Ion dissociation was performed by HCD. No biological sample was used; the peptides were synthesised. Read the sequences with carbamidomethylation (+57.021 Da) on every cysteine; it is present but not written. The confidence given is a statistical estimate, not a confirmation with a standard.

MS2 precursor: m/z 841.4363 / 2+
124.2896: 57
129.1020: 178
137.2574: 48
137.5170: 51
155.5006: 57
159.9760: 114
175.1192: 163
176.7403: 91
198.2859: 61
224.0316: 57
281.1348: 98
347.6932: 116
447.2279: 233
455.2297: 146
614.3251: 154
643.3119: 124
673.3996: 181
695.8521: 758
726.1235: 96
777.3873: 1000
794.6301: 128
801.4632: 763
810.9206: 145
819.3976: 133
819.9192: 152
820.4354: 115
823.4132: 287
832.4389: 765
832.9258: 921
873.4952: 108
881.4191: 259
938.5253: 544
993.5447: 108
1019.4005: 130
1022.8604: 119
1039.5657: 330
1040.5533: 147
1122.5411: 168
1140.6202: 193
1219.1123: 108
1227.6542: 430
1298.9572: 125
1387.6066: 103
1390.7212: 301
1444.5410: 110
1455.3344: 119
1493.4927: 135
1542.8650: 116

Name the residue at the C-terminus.
Arginine, R.

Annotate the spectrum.
175.1192 y1 +R; 447.2279 y4 +SGQ; 673.3996 y6 +LL; 801.4632 y8 +GA; 938.5253 y9 +H; 1039.5657 y10 +T; 1140.6202 y11 +T; 1227.6542 y12 +S; 614.3251 y12++; 1390.7212 y13 +Y; 695.8521 y13++; 777.3873 y14++ +Y; 455.2297 b3 +KYY; 643.3119 b5 +ST; 881.4191 b7 +TH; 1122.5411 b10 +GAL; 832.4389 prec-H2O++; 832.9258 prec-NH3++

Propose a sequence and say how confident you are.
KYYSTTHGALLSGQR (99%)

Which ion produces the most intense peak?
The peak at m/z 777.3873 comes from y14++, that is, the last 14 residues (YYSTTHGALLSGQR), charge 2+.

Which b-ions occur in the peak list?
b3, b5, b7 and b10.

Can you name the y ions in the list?
y1, y4, y6, y8, y9, y10, y11, y12, y13 and y14.

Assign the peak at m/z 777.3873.
mz=777.3873; ion=y14++; description=the last 14 residues (YYSTTHGALLSGQR), charge 2+